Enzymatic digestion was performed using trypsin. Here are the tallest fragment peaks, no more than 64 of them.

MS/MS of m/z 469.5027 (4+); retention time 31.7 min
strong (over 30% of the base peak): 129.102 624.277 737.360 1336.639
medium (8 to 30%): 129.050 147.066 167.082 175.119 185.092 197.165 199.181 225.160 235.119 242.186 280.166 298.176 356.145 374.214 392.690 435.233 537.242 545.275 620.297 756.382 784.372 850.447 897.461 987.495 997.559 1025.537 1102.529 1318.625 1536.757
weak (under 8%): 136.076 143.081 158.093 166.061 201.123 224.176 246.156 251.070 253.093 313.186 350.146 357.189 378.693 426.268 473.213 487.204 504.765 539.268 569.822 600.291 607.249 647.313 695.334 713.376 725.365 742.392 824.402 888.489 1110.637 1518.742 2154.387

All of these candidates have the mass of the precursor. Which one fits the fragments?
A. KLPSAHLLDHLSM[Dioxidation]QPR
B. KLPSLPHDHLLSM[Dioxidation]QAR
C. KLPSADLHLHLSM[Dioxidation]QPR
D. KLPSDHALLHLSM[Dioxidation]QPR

(B)
Matched b and y fragment ions: 6 for A, 19 for B, 6 for C and 6 for D.

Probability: 90%
Ion assignments: [(158.093, "y1-NH3"), (167.082, "internal PS-H2O"), (175.119, "y1"), (185.092, "internal PS"), (201.123, "internal SL"), (224.176, "b2-H2O"), (225.160, "b2-NH3"), (235.119, "internal PH"), (242.186, "b2"), (246.156, "y2"), (251.070, "internal SM[Dioxidation]"), (253.093, "internal HD"), (280.166, "internal LPS-H2O"), (298.176, "internal LPS"), (350.146, "internal PHD"), (357.189, "y3-NH3"), (374.214, "y3"), (426.268, "b4"), (435.233, "internal SLPH"), (487.204, "internal PHDH"), (504.765, "b9-NH3^2"), (537.242, "y4"), (545.275, "y14^3"), (569.822, "b10^2"), (600.291, "internal PHDHL"), (607.249, "y5-NH3"), (620.297, "y10^2"), (624.277, "y5"), (647.313, "internal PSLPHD"), (713.376, "internal PHDHLL"), (725.365, "y12^2"), (737.360, "y6"), (742.392, "b13-H2O^2"), (850.447, "y7"), (888.489, "b8"), (987.495, "y8"), (997.559, "a9"), (1025.537, "b9"), (1102.529, "y9"), (1318.625, "y11-H2O"), (1336.639, "y11"), (1518.742, "y13-H2O"), (1536.757, "y13")]